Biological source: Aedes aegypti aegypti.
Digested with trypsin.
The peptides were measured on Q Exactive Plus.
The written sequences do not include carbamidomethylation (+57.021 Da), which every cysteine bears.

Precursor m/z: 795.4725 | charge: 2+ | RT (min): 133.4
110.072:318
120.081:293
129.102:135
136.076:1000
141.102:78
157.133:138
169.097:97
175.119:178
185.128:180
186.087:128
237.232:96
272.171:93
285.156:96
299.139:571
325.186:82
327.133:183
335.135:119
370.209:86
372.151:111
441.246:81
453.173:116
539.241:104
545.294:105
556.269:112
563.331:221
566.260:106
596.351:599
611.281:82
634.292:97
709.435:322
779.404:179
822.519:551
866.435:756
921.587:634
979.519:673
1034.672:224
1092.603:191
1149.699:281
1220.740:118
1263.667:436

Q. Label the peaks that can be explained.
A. y1+ 175.119, y2+ 272.171, y6+ 596.351, y7+ 709.435, y8+ 822.519, y9+ 921.587, y10+ 1034.672, y11+ 1149.699, y12+ 1220.740, b2+ 185.128, b4+ 370.209, b5+ 441.246, b6+ 556.269, b6-NH3+ 539.241, a2+ 157.133, internal PAGV 325.186, internal ANAD 372.151

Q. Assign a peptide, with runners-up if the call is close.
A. ALANADIVIIPAGVPR - very high
Another precursor seems to contribute: YYGNLLSTDQFLR, 2+, precursor 795.40. Ions: b2+ 327.133, y4+ 563.331, b5+ 611.281, y6+ 779.404, y7+ 866.435, y8+ 979.519, y9+ 1092.603, y11+ 1263.667